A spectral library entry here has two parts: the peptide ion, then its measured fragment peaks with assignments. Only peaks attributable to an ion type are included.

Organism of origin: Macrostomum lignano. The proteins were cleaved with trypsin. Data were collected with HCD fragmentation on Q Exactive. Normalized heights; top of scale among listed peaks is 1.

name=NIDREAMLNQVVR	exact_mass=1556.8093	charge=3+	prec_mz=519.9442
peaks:
101.07  0.178 Q immonium;
104.05  0.554 M immonium;
158.09  0.149 y1-17;
175.12  0.929 y1;
200.14  0.899 a2;
228.13  0.230 b2;
274.19  0.508 y2;
373.26  0.529 y3;
501.31  0.466 y4;
598.33  0.285 y5-17;
608.33  0.194 y10^2;
615.36  1.000 y5;
628.31  0.162 b5;
657.34  0.217 y11-17^2;
665.85  0.624 y11^2;
671.35  0.198 a6;
682.32  0.161 b6-17;
699.34  0.593 b6;
711.42  0.171 y6-17;
728.44  0.359 y6;
802.39  0.309 a7;
813.36  0.182 b7-17;
830.38  0.776 b7;
943.47  0.156 b8
Chance of being right: 99%

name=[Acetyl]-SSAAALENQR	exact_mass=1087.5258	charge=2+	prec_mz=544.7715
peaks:
101.07  0.104 Q immonium;
102.06  0.107 a1;
115.09  0.100 internal AA-28;
131.08  0.132 internal SA-28;
143.08  0.125 internal AA;
157.13  0.110 internal AL-28;
158.09  0.081 y1-17;
159.08  0.178 internal SA;
175.12  0.499 y1;
185.13  0.081 internal AL;
199.07  0.515 b2-18;
214.12  0.068 internal AAA;
217.08  0.156 b2;
230.11  0.118 internal SAA;
260.12  0.083 a3;
270.11  0.824 b3-18;
286.15  0.085 y2-17;
288.12  0.987 b3;
303.18  0.100 y2;
341.15  0.078 b4-18;
359.16  0.743 b4;
400.19  0.088 y3-17;
417.22  0.388 y3;
430.19  0.218 b5;
659.35  0.755 y5;
730.38  1.000 y6;
801.42  0.758 y7;
872.46  0.065 y8
Chance of being right: 99%